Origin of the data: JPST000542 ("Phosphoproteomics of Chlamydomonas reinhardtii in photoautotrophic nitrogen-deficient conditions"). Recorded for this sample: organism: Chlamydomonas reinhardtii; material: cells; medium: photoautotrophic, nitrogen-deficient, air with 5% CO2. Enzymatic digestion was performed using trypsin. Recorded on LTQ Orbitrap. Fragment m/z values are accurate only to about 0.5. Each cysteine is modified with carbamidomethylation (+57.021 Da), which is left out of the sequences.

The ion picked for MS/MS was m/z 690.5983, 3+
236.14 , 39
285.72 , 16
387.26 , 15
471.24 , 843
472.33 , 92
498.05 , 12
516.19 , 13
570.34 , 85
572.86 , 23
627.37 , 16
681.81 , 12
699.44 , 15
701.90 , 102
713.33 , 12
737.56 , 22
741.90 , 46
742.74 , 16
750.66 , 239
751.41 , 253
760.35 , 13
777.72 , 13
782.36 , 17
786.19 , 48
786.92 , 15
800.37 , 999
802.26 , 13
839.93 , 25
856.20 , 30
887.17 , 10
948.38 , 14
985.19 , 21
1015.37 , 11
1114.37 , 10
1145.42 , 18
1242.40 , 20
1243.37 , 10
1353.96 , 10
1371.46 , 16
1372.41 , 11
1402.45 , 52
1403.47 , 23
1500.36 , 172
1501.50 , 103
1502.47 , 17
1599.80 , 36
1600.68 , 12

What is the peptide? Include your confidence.
GAEEEEDGS(+79.97)EEEEVPAQR
How sure: very strong

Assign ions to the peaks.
[(800.37, "b14^2+"), (471.24, "y4"), (751.41, "b14-98^2+"), (750.66, "b13^2+"), (1500.36, "b13"), (1501.50, "b13 isotope"), (701.90, "b13-98^2+"), (472.33, "y4 isotope"), (570.34, "y5"), (1402.45, "b13-98"), (741.90, "b13-18^2+"), (236.14, "y4^2+"), (839.93, "b15-18^2+"), (1403.47, "b13-98 isotope"), (572.86, "b11-98^2+"), (1242.40, "b11"), (1371.46, "b12"), (699.44, "y6"), (516.19, "b5"), (1372.41, "b12 isotope"), (1015.37, "b10-98"), (1243.37, "b11 isotope")]

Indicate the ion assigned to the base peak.
m/z 800.37 is labelled b14^2+, which refers to the first 14 residues (GAEEEEDGSEEEEV), charge 2+.